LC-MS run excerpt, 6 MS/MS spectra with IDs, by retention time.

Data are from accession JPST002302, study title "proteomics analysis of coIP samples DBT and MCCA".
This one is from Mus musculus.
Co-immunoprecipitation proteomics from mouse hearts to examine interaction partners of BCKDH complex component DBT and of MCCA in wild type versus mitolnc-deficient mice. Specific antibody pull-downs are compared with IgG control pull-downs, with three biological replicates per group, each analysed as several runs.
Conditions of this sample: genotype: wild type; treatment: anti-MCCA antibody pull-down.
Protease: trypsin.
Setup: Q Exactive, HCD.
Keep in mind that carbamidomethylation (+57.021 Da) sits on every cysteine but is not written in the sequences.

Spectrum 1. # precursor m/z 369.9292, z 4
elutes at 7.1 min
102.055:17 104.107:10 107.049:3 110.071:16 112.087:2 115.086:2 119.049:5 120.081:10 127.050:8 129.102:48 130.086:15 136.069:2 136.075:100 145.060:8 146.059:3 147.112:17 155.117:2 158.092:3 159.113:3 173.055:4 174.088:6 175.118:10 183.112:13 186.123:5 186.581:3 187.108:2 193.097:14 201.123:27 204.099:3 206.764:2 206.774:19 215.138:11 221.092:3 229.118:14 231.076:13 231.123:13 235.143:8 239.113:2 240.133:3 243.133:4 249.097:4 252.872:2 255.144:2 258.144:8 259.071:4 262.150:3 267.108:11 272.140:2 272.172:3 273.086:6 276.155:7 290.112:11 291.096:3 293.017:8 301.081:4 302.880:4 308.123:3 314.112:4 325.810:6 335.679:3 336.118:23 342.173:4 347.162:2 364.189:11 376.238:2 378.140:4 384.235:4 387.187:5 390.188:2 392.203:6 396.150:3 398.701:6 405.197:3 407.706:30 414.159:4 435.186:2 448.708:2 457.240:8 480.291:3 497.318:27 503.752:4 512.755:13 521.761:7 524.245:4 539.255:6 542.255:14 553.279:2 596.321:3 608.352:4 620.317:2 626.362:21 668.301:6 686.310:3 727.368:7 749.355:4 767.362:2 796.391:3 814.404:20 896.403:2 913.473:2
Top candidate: DGYVEVSGKHEEK
Certainty: 0.99
Other candidates: none in contention
Calculated mass: 1475.6892 Da; Share of listed intensity explained: 60%; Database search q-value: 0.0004; From protein: Heat shock protein beta-8 (Hspb8, Q9JK92); Residues the ladder does not order: D1-G2
Fragment matches:
102.055: imm(E)
110.071: imm(H)
129.102: y1-H2O
130.086: y1-NH3
136.075: imm(Y)
145.060: a2
147.112: y1
159.113: internal-VS-CO
173.055: b2
186.123: internal-GK
187.108: internal-VS
193.097: internal-GY-CO
201.123: internal-VE-CO
221.092: internal-GY
229.118: internal-VE
239.113: internal-HE-CO
249.097: internal-HE-H2O
258.144: y2-H2O
267.108: internal-HE
272.140: y7+++
276.155: y2
308.123: a3
335.679: y5++
336.118: b3
364.189: y6++
378.140: internal-HEE-H2O
387.187: y3-H2O
396.150: internal-HEE
398.701: y7-H2O++
405.197: y3
407.706: y7++
435.186: b4
457.240: y8++
512.755: y9-H2O++
521.761: y9++
524.245: y4-H2O
542.255: y4
727.368: y6
796.391: y7-H2O
814.404: y7
913.473: y8

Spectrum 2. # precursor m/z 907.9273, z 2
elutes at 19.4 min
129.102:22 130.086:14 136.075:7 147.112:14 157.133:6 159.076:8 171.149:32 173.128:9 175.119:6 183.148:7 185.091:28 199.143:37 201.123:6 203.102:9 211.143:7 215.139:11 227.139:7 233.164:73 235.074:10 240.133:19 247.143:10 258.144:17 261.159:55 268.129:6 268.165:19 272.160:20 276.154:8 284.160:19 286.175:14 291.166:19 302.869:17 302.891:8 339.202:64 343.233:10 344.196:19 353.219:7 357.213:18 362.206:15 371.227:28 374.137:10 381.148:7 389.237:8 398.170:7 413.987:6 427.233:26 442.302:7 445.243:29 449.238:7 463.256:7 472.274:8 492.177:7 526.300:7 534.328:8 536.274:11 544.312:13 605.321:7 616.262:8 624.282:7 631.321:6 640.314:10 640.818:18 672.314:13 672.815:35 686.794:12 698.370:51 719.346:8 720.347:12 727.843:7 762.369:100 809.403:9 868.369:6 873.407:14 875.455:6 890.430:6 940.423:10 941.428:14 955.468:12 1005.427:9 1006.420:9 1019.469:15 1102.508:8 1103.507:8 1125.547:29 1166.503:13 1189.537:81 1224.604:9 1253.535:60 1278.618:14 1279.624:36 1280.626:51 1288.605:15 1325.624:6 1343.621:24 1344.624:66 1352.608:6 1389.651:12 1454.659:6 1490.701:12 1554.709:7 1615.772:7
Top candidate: FLTTVSM[Oxidation]EQPEM[Oxidation]LEK
Certainty: 0.99
Other candidates: none in contention
Calculated mass: 1813.8478 Da; Share of listed intensity explained: 45%; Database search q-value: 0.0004; From protein: Glutathione S-transferase kappa 1 (Gstk1, Q9DCM2); Residues the ladder does not order: F1-L2, P10-E11
Fragment matches:
129.102: y1-H2O
130.086: y1-NH3
147.112: y1
233.164: a2
258.144: y2-H2O
261.159: b2
276.154: y2
344.196: b3-H2O
362.206: b3
371.227: y3-H2O
374.137: internal-PEM[Oxidation]
389.237: y3
445.243: b4-H2O
463.256: b4
472.274: y4-CH4SO
492.177: internal-SM[Oxidation]EQ
536.274: y4
544.312: b5-H2O
616.262: internal-PEM[Oxidation]LE
698.370: y6-CH4SO
762.369: y6
873.407: y7-NH3
890.430: y7
955.468: y8-CH4SO
1019.469: y8
1102.508: y9-CH4SO
1103.507: y9-CH4SO isotope
1166.503: y9
1189.537: y10-CH4SO
1253.535: y10
1288.605: y11-CH4SO
1352.608: y11
1389.651: y12-CH4SO
1490.701: y13-CH4SO
1554.709: y13

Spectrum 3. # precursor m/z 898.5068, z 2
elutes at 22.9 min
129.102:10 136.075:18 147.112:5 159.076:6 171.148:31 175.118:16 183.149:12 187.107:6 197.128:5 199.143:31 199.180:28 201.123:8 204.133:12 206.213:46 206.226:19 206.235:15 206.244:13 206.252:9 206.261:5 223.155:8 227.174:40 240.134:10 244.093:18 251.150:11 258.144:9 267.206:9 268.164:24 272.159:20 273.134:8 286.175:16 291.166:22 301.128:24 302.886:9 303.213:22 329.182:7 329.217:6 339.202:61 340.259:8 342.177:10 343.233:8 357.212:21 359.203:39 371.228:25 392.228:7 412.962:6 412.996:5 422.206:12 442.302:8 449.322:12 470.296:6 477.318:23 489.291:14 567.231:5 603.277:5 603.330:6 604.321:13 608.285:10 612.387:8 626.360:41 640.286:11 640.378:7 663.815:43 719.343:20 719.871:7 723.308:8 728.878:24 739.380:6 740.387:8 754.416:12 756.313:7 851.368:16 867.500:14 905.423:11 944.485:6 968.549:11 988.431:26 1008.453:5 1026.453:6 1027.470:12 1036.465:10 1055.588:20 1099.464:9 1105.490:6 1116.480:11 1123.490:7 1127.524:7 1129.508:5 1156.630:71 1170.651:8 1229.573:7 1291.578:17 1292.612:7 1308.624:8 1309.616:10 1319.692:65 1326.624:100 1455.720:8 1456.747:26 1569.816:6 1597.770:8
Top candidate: LLIHYTSTLQPGIPSR
Certainty: 0.99
Other candidates: none in contention
Calculated mass: 1794.9992 Da; Share of listed intensity explained: 37%; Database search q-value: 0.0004; From protein: Immunoglobulin kappa chain variable 19-93 (Igkv19-93, A0A0G2JFZ3); Residues the ladder does not order: P11-I13, P14-S15
Fragment matches:
136.075: imm(Y)
175.118: y1
199.180: a2
227.174: b2
268.164: internal-PGI
339.202: internal-LQP
340.259: b3
342.177: y3-NH3
359.203: y3
449.322: a4
477.318: b4
612.387: a5
626.360: y6
640.378: b5
719.871: y13-H2O++
728.878: y13++
754.416: y7
867.500: y8
968.549: y9
1055.588: y10
1156.630: y11
1170.651: b10
1319.692: y12
1456.747: y13

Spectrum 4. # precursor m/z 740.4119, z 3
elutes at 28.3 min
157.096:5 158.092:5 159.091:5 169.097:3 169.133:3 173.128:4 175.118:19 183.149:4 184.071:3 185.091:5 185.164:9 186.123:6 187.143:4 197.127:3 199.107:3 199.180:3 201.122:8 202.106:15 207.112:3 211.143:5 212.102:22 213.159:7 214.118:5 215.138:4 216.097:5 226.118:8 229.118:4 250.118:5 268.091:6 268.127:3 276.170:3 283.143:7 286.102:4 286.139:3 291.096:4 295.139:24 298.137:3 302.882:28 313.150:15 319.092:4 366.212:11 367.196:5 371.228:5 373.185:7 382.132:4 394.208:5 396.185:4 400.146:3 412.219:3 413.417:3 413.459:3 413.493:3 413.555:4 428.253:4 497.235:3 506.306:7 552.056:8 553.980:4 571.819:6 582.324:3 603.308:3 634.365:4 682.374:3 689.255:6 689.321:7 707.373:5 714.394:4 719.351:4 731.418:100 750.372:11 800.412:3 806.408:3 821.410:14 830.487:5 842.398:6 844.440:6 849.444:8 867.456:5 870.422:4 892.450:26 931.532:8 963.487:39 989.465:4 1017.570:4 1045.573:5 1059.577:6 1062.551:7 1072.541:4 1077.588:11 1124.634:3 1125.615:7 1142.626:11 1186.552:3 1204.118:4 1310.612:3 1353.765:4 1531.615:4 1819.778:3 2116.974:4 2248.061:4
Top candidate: LVGTPNPSTPLPNTVPQFIAR
Certainty: 0.99
Other candidates: none in contention
Calculated mass: 2218.2110 Da; Share of listed intensity explained: 41%; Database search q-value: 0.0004; From protein: RNA-binding protein with multiple splicing (Rbpms, Q9WVB0); Residues the ladder does not order: L1-V2, G3-T4, P5-N6, P7-T9, P10-L11, F18-A20
Fragment matches:
158.092: y1-NH3
175.118: y1
185.164: a2
213.159: b2
268.127: internal-PST-H2O
286.139: internal-PST
295.139: internal-TPN-H2O
313.150: internal-TPN
366.212: y6++
371.228: b4
373.185: internal-PQF
396.185: internal-PNPS
412.219: internal-PNTV
497.235: internal-PNPST
506.306: y4
571.819: y10++
582.324: b6
634.365: y5
714.394: y6-NH3
731.418: y6
830.487: y7
849.444: b9-H2O
867.456: b9
931.532: y8
1045.573: y9
1059.577: b11-H2O
1077.588: b11
1142.626: y10

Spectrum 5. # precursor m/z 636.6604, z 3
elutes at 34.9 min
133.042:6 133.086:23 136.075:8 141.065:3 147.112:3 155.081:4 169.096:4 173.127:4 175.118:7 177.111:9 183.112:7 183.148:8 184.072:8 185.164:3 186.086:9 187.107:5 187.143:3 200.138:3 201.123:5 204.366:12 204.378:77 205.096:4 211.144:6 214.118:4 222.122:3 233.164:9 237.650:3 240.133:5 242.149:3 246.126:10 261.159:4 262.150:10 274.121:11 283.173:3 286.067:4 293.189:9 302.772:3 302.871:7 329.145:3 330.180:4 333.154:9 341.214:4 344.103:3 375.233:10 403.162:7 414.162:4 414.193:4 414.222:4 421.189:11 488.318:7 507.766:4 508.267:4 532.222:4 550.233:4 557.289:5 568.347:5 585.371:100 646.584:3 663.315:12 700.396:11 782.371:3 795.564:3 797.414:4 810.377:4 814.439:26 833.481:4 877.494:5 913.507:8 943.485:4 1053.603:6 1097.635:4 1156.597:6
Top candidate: FLCLEFGQVNDPLISR
Certainty: 0.98
Other candidates: none in contention
Calculated mass: 1906.9611 Da; Share of listed intensity explained: 44%; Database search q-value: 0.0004; From protein: 2-methoxy-6-polyprenyl-1,4-benzoquinol methylase, mitochondrial (Coq5, Q9CXI0); Residues the ladder does not order: F1-L2, L4-E5, G7-Q8
Fragment matches:
133.042: imm(C(cam))
175.118: y1
233.164: a2
261.159: b2
262.150: y2
293.189: y5++
329.145: internal-VND
333.154: internal-FGQ
375.233: y3
403.162: internal-CLE
421.189: b3
488.318: y4
550.233: internal-CLEF
568.347: y5-NH3
585.371: y5
663.315: b5
700.396: y6
797.414: y7-NH3
810.377: b6
814.439: y7
913.507: y8

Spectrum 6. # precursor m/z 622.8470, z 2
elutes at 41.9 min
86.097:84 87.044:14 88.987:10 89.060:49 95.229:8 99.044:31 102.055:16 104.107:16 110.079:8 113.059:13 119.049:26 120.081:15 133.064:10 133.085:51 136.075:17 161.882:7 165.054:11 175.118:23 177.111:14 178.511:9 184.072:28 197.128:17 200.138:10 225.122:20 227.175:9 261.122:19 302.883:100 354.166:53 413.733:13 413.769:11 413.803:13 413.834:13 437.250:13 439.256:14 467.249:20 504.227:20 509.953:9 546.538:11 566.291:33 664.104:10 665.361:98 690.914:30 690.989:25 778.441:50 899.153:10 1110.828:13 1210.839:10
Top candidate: [Gln->pyro-Glu]-QLELLVEYVR
Certainty: 0.99
Other candidates: none in contention
Calculated mass: 1243.6812 Da; Share of listed intensity explained: 41%; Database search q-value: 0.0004; From protein: Ubiquinol-cytochrome c reductase complex assembly factor 1 (Uqcc1, Q9CWU6); Residues the ladder does not order: Q1-L2, Y8-V9
Fragment matches:
86.097: imm(L/I)
102.055: imm(E)
136.075: imm(Y)
175.118: y1
197.128: a2
225.122: b2
354.166: b3
437.250: y3
439.256: a4
467.249: b4
566.291: y4
665.361: y5
778.441: y6